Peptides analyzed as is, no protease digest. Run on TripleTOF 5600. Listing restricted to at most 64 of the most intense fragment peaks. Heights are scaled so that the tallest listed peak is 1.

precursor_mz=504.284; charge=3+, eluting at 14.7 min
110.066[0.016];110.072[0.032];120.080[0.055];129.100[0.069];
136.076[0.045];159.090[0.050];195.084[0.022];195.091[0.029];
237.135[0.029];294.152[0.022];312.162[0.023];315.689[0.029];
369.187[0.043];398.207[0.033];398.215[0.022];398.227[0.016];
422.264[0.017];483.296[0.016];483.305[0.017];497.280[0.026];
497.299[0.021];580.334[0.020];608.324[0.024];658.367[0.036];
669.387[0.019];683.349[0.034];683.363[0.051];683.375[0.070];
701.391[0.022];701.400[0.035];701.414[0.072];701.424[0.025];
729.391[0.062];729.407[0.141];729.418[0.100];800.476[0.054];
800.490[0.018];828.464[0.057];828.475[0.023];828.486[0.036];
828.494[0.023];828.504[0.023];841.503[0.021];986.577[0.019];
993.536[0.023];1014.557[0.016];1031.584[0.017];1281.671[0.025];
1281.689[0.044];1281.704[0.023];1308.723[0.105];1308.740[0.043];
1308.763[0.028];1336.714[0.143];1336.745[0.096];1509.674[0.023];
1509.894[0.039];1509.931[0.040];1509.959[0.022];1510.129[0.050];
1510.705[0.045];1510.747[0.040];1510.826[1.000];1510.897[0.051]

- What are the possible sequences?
  SGPRIFAVWKGHVG
Posterior probability: 99%

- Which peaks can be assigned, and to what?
  110.072 -> Imm-H | 120.080 -> Imm-F | 159.090 -> Imm-W | 294.152 -> y3-H2O | 312.162 -> y3 | 369.187 -> y4 | 398.215 -> b4 | 497.280 -> y5 | 658.367 -> b6 | 683.363 -> y6 | 701.414 -> a7 | 729.407 -> b7 | 800.476 -> a8 | 828.475 -> b8 | 1014.557 -> b9 | 1308.740 -> a12 | 1336.714 -> b12 | 1510.826 -> precursor

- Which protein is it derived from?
  Semaphorin-7A (SEMA7A, O75326), residues 50 to 63.